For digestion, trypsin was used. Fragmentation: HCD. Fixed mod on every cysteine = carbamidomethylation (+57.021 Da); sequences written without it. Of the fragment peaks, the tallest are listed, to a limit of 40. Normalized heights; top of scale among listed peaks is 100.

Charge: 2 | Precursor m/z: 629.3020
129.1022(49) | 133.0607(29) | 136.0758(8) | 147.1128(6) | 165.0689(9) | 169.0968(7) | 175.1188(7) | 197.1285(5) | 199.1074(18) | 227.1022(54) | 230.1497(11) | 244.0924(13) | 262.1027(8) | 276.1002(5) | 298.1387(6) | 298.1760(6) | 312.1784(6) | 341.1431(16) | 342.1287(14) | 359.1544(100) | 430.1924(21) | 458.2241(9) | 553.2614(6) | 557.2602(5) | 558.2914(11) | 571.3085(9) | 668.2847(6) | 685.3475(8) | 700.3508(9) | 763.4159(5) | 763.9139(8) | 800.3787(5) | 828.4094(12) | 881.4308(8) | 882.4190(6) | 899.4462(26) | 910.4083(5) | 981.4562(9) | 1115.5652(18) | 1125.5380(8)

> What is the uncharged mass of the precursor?
The value is 1256.589 Da, the product of (m/z − 1.00728) and 2.

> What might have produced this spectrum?
VDKDLEQAPEN
P(correct): 99%
Alternatives: none close

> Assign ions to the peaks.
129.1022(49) ? | 133.0607(29) y(1) | 136.0758(8) ? | 147.1128(6) ? | 165.0689(9) ? | 169.0968(7) int. AP | 175.1188(7) ? | 197.1285(5) ? | 199.1074(18) int. PE-CO | 227.1022(54) int. PE | 230.1497(11) ? | 244.0924(13) y(2)-H2O | 262.1027(8) y(2) | 276.1002(5) ? | 298.1387(6) int. APE | 298.1760(6) ? | 312.1784(6) ? | 341.1431(16) y(3)-H2O | 342.1287(14) y(3)-NH3 | 359.1544(100) y(3) | 430.1924(21) y(4) | 458.2241(9) b(4) | 553.2614(6) ? | 557.2602(5) ? | 558.2914(11) ? | 571.3085(9) b(5) | 668.2847(6) ? | 685.3475(8) ? | 700.3508(9) b(6) | 763.4159(5) ? | 763.9139(8) ? | 800.3787(5) y(7) | 828.4094(12) b(7) | 881.4308(8) b(8)-H2O | 882.4190(6) b(8)-NH3 | 899.4462(26) b(8) | 910.4083(5) ? | 981.4562(9) ? | 1115.5652(18) ? | 1125.5380(8) b(10)

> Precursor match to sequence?
Calculation gives m/z 629.3015, hence an error of +0.8 ppm.